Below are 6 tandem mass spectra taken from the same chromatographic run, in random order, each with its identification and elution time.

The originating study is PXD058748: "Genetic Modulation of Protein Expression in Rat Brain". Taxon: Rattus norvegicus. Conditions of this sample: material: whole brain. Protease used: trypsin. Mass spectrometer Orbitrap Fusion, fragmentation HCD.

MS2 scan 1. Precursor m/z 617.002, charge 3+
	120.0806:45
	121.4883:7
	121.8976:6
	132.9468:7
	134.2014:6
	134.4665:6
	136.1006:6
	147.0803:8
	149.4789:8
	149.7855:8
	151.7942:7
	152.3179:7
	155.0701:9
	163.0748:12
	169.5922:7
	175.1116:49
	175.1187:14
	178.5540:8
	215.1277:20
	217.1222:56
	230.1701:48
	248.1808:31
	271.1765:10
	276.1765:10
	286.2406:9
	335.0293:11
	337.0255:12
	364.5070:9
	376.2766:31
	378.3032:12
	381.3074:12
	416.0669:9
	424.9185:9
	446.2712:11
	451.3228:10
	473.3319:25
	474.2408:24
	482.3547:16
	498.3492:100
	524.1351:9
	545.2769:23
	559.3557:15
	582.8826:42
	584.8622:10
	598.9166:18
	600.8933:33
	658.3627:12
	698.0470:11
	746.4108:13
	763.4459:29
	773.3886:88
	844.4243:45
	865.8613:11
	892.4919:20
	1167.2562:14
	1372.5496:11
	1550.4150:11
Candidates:
* (tmt)-EDALDALEGFLASLR (very strong)
Annotated peaks:
	120.0806:45 = immonium F
	121.4883:7 = none
	121.8976:6 = none
	132.9468:7 = none
	134.2014:6 = none
	134.4665:6 = none
	136.1006:6 = none
	147.0803:8 = none
	149.4789:8 = none
	149.7855:8 = none
	151.7942:7 = none
	152.3179:7 = none
	155.0701:9 = none
	163.0748:12 = none
	169.5922:7 = none
	175.1116:49 = none
	175.1187:14 = y1
	178.5540:8 = none
	215.1277:20 = y4-NH3^2
	217.1222:56 = none
	230.1701:48 = cleaved tag
	248.1808:31 = none
	271.1765:10 = y2-NH3
	276.1765:10 = none
	286.2406:9 = none
	335.0293:11 = none
	337.0255:12 = none
	364.5070:9 = none
	376.2766:31 = none
	378.3032:12 = none
	381.3074:12 = none
	416.0669:9 = none
	424.9185:9 = none
	446.2712:11 = y4
	451.3228:10 = none
	473.3319:25 = none
	474.2408:24 = b2
	482.3547:16 = none
	498.3492:100 = none
	524.1351:9 = none
	545.2769:23 = b3
	559.3557:15 = y5
	582.8826:42 = none
	584.8622:10 = none
	598.9166:18 = none
	600.8933:33 = none
	658.3627:12 = b4
	698.0470:11 = none
	746.4108:13 = none
	763.4459:29 = y7
	773.3886:88 = b5
	844.4243:45 = b6
	865.8613:11 = none
	892.4919:20 = y8
	1167.2562:14 = none
	1372.5496:11 = none
	1550.4150:11 = none
Retention time: 66.7 min

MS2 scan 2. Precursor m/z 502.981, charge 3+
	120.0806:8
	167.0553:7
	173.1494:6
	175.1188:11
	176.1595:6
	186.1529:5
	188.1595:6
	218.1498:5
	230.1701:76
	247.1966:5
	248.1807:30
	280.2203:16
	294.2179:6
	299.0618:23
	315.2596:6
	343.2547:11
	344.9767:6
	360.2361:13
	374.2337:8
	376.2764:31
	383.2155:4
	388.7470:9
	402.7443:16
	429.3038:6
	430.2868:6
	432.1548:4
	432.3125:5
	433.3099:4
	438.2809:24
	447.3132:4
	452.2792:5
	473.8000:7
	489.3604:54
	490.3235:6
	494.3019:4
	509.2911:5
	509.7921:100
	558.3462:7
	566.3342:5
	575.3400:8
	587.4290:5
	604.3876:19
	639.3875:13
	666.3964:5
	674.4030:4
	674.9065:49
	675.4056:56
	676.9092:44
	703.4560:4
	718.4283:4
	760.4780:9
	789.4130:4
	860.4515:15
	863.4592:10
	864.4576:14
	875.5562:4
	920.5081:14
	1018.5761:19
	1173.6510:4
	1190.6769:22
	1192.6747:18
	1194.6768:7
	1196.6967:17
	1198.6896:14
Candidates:
* (tmt)-K(tmt)C(cam)GVDIK(tmt) (very strong)
Annotated peaks:
	120.0806:8 = none
	167.0553:7 = none
	173.1494:6 = none
	175.1188:11 = none
	176.1595:6 = none
	186.1529:5 = none
	188.1595:6 = none
	218.1498:5 = none
	230.1701:76 = cleaved tag
	247.1966:5 = none
	248.1807:30 = none
	280.2203:16 = none
	294.2179:6 = b1^2
	299.0618:23 = none
	315.2596:6 = none
	343.2547:11 = none
	344.9767:6 = none
	360.2361:13 = none
	374.2337:8 = b2^2
	376.2764:31 = y1
	383.2155:4 = none
	388.7470:9 = none
	402.7443:16 = b3^2
	429.3038:6 = none
	430.2868:6 = none
	432.1548:4 = int. C(cam)GVD
	432.3125:5 = none
	433.3099:4 = none
	438.2809:24 = none
	447.3132:4 = none
	452.2792:5 = b4^2
	473.8000:7 = none
	489.3604:54 = y2
	490.3235:6 = none
	494.3019:4 = none
	509.2911:5 = none
	509.7921:100 = b5^2
	558.3462:7 = none
	566.3342:5 = b6^2
	575.3400:8 = none
	587.4290:5 = b1
	604.3876:19 = y3
	639.3875:13 = none
	666.3964:5 = none
	674.4030:4 = none
	674.9065:49 = none
	675.4056:56 = none
	676.9092:44 = none
	703.4560:4 = y4
	718.4283:4 = none
	760.4780:9 = y5
	789.4130:4 = none
	860.4515:15 = none
	863.4592:10 = none
	864.4576:14 = none
	875.5562:4 = none
	920.5081:14 = y6
	1018.5761:19 = b5
	1173.6510:4 = none
	1190.6769:22 = none
	1192.6747:18 = none
	1194.6768:7 = none
	1196.6967:17 = none
	1198.6896:14 = none
Retention time: 20.4 min

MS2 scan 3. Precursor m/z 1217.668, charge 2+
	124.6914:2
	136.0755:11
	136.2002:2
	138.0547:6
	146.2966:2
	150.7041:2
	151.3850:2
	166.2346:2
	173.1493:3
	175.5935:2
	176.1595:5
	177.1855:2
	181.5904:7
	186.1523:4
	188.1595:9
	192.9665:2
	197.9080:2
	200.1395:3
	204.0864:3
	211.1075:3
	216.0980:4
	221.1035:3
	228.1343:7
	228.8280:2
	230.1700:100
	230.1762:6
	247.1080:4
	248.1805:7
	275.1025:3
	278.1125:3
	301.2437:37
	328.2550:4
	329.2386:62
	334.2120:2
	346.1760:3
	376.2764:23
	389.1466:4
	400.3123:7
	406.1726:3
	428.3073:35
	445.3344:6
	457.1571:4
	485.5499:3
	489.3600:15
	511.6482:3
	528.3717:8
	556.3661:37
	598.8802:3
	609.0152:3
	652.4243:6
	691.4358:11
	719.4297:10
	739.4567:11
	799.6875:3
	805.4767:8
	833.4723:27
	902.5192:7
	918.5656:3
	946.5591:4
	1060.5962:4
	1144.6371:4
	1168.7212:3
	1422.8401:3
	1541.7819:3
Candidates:
* (tmt)-VVQYNINTEELYSYLK(tmt) (very strong)
Annotated peaks:
	124.6914:2 = none
	136.0755:11 = immonium Y
	136.2002:2 = none
	138.0547:6 = none
	146.2966:2 = none
	150.7041:2 = none
	151.3850:2 = none
	166.2346:2 = none
	173.1493:3 = none
	175.5935:2 = none
	176.1595:5 = none
	177.1855:2 = none
	181.5904:7 = none
	186.1523:4 = none
	188.1595:9 = none
	192.9665:2 = none
	197.9080:2 = none
	200.1395:3 = int. VQ-CO
	204.0864:3 = none
	211.1075:3 = none
	216.0980:4 = int. NT
	221.1035:3 = none
	228.1343:7 = int. VQ
	228.8280:2 = none
	230.1700:100 = cleaved tag
	230.1762:6 = none
	247.1080:4 = none
	248.1805:7 = none
	275.1025:3 = none
	278.1125:3 = int. YN
	301.2437:37 = a1
	328.2550:4 = none
	329.2386:62 = b1
	334.2120:2 = none
	346.1760:3 = none
	376.2764:23 = y1
	389.1466:4 = none
	400.3123:7 = a2
	406.1726:3 = int. QYN
	428.3073:35 = b2
	445.3344:6 = none
	457.1571:4 = none
	485.5499:3 = none
	489.3600:15 = y2
	511.6482:3 = none
	528.3717:8 = a3
	556.3661:37 = b3
	598.8802:3 = none
	609.0152:3 = none
	652.4243:6 = y3
	691.4358:11 = a4
	719.4297:10 = b4
	739.4567:11 = y4
	799.6875:3 = none
	805.4767:8 = a5
	833.4723:27 = b5
	902.5192:7 = y5
	918.5656:3 = a6
	946.5591:4 = b6
	1060.5962:4 = b7
	1144.6371:4 = y7
	1168.7212:3 = none
	1422.8401:3 = none
	1541.7819:3 = none
Retention time: 57.1 min

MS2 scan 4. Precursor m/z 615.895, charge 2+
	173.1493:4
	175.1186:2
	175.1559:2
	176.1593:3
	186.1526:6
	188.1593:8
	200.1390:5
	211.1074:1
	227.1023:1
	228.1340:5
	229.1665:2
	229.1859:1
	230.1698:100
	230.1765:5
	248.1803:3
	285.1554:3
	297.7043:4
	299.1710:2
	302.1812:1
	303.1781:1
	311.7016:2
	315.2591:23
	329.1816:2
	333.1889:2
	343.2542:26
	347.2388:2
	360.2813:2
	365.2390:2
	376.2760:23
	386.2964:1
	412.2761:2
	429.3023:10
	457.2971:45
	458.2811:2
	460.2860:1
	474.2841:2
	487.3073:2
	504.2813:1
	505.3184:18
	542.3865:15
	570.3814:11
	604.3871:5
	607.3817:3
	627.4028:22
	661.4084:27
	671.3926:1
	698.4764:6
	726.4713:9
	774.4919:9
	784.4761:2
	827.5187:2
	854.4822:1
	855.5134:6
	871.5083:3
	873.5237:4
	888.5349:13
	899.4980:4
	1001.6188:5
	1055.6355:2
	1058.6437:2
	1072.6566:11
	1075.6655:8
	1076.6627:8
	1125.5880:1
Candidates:
* (tmt)-LNIGVEK(tmt) (very strong)
Annotated peaks:
	173.1493:4 = none
	175.1186:2 = none
	175.1559:2 = none
	176.1593:3 = none
	186.1526:6 = none
	188.1593:8 = none
	200.1390:5 = int. NI-CO
	211.1074:1 = none
	227.1023:1 = none
	228.1340:5 = int. NI
	229.1665:2 = none
	229.1859:1 = none
	230.1698:100 = cleaved tag
	230.1765:5 = none
	248.1803:3 = none
	285.1554:3 = int. NIG
	297.7043:4 = none
	299.1710:2 = none
	302.1812:1 = none
	303.1781:1 = none
	311.7016:2 = none
	315.2591:23 = a1
	329.1816:2 = none
	333.1889:2 = none
	343.2542:26 = b1
	347.2388:2 = none
	360.2813:2 = none
	365.2390:2 = none
	376.2760:23 = y1
	386.2964:1 = none
	412.2761:2 = none
	429.3023:10 = a2
	457.2971:45 = b2
	458.2811:2 = none
	460.2860:1 = none
	474.2841:2 = none
	487.3073:2 = y2-H2O
	504.2813:1 = none
	505.3184:18 = y2
	542.3865:15 = a3
	570.3814:11 = b3
	604.3871:5 = y3
	607.3817:3 = p-NH3^2
	627.4028:22 = b4
	661.4084:27 = y4
	671.3926:1 = none
	698.4764:6 = a5
	726.4713:9 = b5
	774.4919:9 = y5
	784.4761:2 = none
	827.5187:2 = a6
	854.4822:1 = none
	855.5134:6 = b6
	871.5083:3 = y6-NH3
	873.5237:4 = none
	888.5349:13 = y6
	899.4980:4 = none
	1001.6188:5 = none
	1055.6355:2 = none
	1058.6437:2 = none
	1072.6566:11 = none
	1075.6655:8 = none
	1076.6627:8 = none
	1125.5880:1 = none
Retention time: 32.2 min

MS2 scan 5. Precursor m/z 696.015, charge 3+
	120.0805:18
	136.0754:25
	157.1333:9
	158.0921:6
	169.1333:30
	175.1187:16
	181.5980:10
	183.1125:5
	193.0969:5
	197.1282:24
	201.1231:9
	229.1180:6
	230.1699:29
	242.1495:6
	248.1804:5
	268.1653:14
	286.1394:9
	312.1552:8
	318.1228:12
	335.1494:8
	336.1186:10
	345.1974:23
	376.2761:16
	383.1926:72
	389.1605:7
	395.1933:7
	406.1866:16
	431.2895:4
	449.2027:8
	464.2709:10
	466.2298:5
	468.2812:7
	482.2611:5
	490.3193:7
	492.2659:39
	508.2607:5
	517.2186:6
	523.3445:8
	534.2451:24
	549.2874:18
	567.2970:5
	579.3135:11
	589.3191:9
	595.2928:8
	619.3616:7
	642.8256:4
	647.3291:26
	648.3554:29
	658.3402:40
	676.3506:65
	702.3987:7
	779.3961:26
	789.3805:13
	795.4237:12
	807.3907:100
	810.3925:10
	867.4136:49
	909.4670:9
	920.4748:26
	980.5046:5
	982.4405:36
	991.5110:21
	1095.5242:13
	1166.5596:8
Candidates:
* (tmt)-DFPSMLALDGYIQAC(cam)R (very strong)
Annotated peaks:
	120.0805:18 = immonium F
	136.0754:25 = immonium Y
	157.1333:9 = none
	158.0921:6 = y1-NH3
	169.1333:30 = none
	175.1187:16 = y1
	181.5980:10 = none
	183.1125:5 = none
	193.0969:5 = none
	197.1282:24 = none
	201.1231:9 = int. LD-CO
	229.1180:6 = int. LD
	230.1699:29 = cleaved tag
	242.1495:6 = int. IQ
	248.1804:5 = none
	268.1653:14 = none
	286.1394:9 = int. LDG
	312.1552:8 = none
	318.1228:12 = y2-NH3
	335.1494:8 = y2
	336.1186:10 = int. DGY
	345.1974:23 = b1
	376.2761:16 = none
	383.1926:72 = none
	389.1605:7 = y3-NH3
	395.1933:7 = none
	406.1866:16 = y3
	431.2895:4 = none
	449.2027:8 = int. LDGY
	464.2709:10 = a2
	466.2298:5 = none
	468.2812:7 = none
	482.2611:5 = none
	490.3193:7 = none
	492.2659:39 = b2
	508.2607:5 = none
	517.2186:6 = y4-NH3
	523.3445:8 = none
	534.2451:24 = y4
	549.2874:18 = none
	567.2970:5 = none
	579.3135:11 = none
	589.3191:9 = b3
	595.2928:8 = none
	619.3616:7 = none
	642.8256:4 = none
	647.3291:26 = y5
	648.3554:29 = a4
	658.3402:40 = b4-H2O
	676.3506:65 = b4
	702.3987:7 = none
	779.3961:26 = a5
	789.3805:13 = b5-H2O
	795.4237:12 = none
	807.3907:100 = b5
	810.3925:10 = y6
	867.4136:49 = y7
	909.4670:9 = none
	920.4748:26 = b6
	980.5046:5 = none
	982.4405:36 = y8
	991.5110:21 = b7
	1095.5242:13 = y9
	1166.5596:8 = y10
Retention time: 58.7 min

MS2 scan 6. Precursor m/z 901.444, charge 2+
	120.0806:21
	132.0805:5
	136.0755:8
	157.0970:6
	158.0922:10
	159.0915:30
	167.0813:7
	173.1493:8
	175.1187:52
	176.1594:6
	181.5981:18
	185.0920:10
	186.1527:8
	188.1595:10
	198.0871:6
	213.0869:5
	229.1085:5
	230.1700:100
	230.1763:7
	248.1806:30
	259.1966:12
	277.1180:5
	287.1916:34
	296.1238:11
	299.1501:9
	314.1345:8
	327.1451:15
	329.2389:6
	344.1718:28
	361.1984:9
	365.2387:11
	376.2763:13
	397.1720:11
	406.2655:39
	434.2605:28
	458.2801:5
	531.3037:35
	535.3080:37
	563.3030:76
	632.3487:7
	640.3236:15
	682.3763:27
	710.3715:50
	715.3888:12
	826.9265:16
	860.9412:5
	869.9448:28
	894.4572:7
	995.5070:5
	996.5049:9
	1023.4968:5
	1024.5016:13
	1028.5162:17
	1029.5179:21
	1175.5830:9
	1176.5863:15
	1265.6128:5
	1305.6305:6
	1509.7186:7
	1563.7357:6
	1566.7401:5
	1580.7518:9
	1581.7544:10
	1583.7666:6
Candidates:
* (tmt)-GFEFPSEM(ox)TGIWR (very strong)
Annotated peaks:
	120.0806:21 = immonium F
	132.0805:5 = none
	136.0755:8 = none
	157.0970:6 = int. PS-CO
	158.0922:10 = y1-NH3
	159.0915:30 = immonium W
	167.0813:7 = int. PS-H2O
	173.1493:8 = none
	175.1187:52 = y1
	176.1594:6 = none
	181.5981:18 = none
	185.0920:10 = int. PS
	186.1527:8 = none
	188.1595:10 = none
	198.0871:6 = none
	213.0869:5 = none
	229.1085:5 = none
	230.1700:100 = cleaved tag
	230.1763:7 = none
	248.1806:30 = none
	259.1966:12 = a1
	277.1180:5 = int. FE
	287.1916:34 = b1
	296.1238:11 = int. PSE-H2O
	299.1501:9 = none
	314.1345:8 = int. PSE
	327.1451:15 = none
	329.2389:6 = none
	344.1718:28 = y2-NH3
	361.1984:9 = y2
	365.2387:11 = none
	376.2763:13 = none
	397.1720:11 = none
	406.2655:39 = a2
	434.2605:28 = b2
	458.2801:5 = none
	531.3037:35 = y4
	535.3080:37 = a3
	563.3030:76 = b3
	632.3487:7 = y5
	640.3236:15 = none
	682.3763:27 = a4
	710.3715:50 = b4
	715.3888:12 = y6-CH4SO
	826.9265:16 = none
	860.9412:5 = none
	869.9448:28 = none
	894.4572:7 = b6
	995.5070:5 = a7
	996.5049:9 = none
	1023.4968:5 = b7
	1024.5016:13 = none
	1028.5162:17 = y9-CH4SO
	1029.5179:21 = y9-CH4SO M+1
	1175.5830:9 = y10-CH4SO
	1176.5863:15 = none
	1265.6128:5 = none
	1305.6305:6 = none
	1509.7186:7 = none
	1563.7357:6 = none
	1566.7401:5 = none
	1580.7518:9 = none
	1581.7544:10 = none
	1583.7666:6 = none
Retention time: 48.6 min